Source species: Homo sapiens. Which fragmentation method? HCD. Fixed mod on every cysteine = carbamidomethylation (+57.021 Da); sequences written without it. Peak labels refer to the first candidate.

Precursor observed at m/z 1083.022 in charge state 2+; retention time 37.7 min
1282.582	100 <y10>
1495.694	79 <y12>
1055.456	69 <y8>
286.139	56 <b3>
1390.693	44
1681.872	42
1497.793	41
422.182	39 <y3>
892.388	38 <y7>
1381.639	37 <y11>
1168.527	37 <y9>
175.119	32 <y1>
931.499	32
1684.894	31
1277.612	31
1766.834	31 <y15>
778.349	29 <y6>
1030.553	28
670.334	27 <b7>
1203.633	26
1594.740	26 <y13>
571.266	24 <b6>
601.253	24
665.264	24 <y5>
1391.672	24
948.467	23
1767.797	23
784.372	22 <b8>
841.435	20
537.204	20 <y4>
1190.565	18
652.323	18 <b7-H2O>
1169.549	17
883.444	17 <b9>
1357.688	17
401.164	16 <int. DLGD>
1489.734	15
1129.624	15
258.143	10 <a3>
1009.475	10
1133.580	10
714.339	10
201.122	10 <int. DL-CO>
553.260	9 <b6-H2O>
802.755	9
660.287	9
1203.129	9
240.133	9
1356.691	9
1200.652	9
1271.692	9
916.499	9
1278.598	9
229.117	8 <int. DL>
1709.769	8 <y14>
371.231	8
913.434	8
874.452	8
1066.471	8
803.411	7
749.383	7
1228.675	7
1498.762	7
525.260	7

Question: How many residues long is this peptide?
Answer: It contains 19 residues.

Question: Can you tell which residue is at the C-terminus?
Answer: Arginine (R)

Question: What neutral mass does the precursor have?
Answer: Evaluating 2 × (m/z − 1.00728) gives 2164.029 Da.

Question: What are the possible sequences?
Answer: VADLGDVNVNLYNLQDSCR
P(correct): 0.99

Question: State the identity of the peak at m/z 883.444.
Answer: What appears at m/z 883.444 is b9, namely the first 9 residues (VADLGDVNV), charge 1+.

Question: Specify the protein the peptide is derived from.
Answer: Guanidino acid hydrolase, mitochondrial (AGMAT, Q9BSE5), residues 121 to 139.

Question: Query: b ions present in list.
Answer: b3, b6, b7, b8 and b9.

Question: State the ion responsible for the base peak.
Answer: Ion: y10. m/z: 1282.582. Corresponds to the last 10 residues (NLYNLQDSCR), charge 1+.